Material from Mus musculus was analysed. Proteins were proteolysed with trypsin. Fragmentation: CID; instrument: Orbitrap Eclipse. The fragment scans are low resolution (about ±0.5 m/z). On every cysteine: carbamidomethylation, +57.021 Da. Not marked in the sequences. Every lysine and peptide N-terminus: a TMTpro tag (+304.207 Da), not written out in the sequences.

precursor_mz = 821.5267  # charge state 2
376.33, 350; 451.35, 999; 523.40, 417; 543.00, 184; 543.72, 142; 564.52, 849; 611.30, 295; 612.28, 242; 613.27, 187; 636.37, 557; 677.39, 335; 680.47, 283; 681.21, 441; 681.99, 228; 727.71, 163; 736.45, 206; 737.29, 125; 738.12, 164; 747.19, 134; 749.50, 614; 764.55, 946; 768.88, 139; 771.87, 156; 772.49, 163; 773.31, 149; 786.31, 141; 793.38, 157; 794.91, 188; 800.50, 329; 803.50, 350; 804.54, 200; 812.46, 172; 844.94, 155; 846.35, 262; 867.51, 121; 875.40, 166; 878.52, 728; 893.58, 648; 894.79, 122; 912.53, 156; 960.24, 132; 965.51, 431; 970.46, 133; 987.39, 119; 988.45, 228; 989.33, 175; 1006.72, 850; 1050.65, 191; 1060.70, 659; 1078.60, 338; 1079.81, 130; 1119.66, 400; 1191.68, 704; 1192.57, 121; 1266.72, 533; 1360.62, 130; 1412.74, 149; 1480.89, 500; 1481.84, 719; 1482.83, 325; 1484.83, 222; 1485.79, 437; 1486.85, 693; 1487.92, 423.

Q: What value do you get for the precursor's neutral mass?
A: 1641.039 Da. Working: subtract the proton mass 1.00728 from the m/z, then multiply by 2.

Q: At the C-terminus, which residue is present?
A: The residue is lysine (K).

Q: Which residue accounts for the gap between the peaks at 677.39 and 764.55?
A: The difference is 87.16, which corresponds to serine (S), residue mass 87.03.

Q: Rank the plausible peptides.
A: AFLLESLLK
Certainty: 99%
Alternative assignments: nothing close

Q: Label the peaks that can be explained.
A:
y1	451.35
y4	764.55
y6	1006.72
y2	564.52
b5	878.52
b8	1191.68
b7-H2O	1060.70
y5	893.58
b4	749.50
b3	636.37
y8	1266.72
b6	965.51
b2	523.40
y7	1119.66
b1	376.33
b7	1078.60
y3	677.39
a7	1050.65
parent-H2O^2	812.46
b8 13C	1192.57

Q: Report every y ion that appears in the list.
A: y1, y2, y3, y4, y5, y6, y7 and y8.

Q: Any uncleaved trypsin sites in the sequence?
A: Zero missed sites.